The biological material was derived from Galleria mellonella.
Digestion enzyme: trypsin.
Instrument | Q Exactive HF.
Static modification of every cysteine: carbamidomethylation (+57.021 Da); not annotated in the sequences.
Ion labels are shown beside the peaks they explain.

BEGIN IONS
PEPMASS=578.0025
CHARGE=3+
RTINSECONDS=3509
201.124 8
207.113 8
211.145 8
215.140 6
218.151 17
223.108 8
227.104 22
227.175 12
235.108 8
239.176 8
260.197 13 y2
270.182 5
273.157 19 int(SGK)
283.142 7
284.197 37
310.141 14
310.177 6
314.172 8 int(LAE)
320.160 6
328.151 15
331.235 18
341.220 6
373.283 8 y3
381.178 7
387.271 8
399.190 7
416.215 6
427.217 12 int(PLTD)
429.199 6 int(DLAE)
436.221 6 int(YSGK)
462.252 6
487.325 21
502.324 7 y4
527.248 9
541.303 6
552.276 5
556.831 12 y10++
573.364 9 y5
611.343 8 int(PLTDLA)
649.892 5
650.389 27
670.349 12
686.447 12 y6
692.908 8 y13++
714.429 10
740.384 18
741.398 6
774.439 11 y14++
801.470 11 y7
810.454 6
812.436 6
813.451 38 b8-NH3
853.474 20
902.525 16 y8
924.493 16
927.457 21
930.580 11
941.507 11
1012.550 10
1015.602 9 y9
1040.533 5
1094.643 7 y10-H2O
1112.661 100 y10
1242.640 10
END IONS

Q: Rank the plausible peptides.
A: LAYSGKPLTDLAELLK
Certainty: 99%
Other possibilities: n/a

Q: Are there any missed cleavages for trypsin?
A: No site was missed.